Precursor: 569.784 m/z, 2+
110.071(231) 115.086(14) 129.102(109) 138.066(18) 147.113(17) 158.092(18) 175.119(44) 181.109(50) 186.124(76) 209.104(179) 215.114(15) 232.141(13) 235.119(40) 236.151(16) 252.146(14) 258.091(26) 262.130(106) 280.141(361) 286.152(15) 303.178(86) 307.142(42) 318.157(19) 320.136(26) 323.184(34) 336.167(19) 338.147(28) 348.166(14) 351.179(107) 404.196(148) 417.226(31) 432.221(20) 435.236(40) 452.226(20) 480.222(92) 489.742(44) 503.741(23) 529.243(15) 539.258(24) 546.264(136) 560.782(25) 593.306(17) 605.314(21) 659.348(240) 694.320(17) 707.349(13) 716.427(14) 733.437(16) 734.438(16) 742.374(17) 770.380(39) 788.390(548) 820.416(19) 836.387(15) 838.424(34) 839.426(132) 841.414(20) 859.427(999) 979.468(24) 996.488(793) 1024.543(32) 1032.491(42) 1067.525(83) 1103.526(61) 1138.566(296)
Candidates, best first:
- AAHAEINEAGR (prob. 0.99)
Molecular formula: C46H75N17O17
Theoretical neutral mass: 1137.5527 Da
Intensity explained: 82%
Backbone bonds with an ion: 10 of 10
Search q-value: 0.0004
Protein: Ovalbumin (SERPINB14, P01012)
Protein positions: 330-340
Organism: Gallus gallus
Measured neutral mass: 1137.553 Da
Termini: one end was not made by the enzyme
Order not fixed by the main ion series: none
Annotated peaks:
* 175.12 = y1
* 232.14 = y2
* 303.18 = y3
* 432.22 = y4
* 546.26 = y5
* 659.35 = y6
* 788.39 = y7
* 859.43 = y8
* 996.49 = y9
* 1067.53 = y10
* 280.14 = b3
* 351.18 = b4
* 480.22 = b5
* 593.31 = b6
* 707.35 = b7
* 836.39 = b8
* 158.09 = y1-17
* 215.11 = y2-17
* 286.15 = y3-17
* 529.24 = y5-17
* 770.38 = y7-18
* 841.41 = y8-18
* 979.47 = y9-17
* 489.74 = y9-18^2
* 262.13 = b3-18
* 115.09 = a2
* 252.15 = a3
* 323.18 = a4
* 452.23 = a5
* 560.78 = precursor-18^2
* 1138.57 = precursor
* 181.11 = int(AH-28)
* 209.10 = int(AH)
* 320.14 = int(HAE-18)
* 338.15 = int(HAE)
* 110.07 = Imm-H

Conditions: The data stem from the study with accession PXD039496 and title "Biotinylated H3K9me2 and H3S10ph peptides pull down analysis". In terms of species, the sample is from Mus musculus. Sample conditions: strain: EGFP-SSC cell line; material: spermatogonial stem cell lysate; time: 48 h differentiation co-culture; extract: biotin-streptavidin peptide pull-down, on-bead digest. Protein cleavage by trypsin. What were the spectra measured on? Orbitrap Fusion Lumos. Charge deconvolution was applied to those fragments whose charge was readable.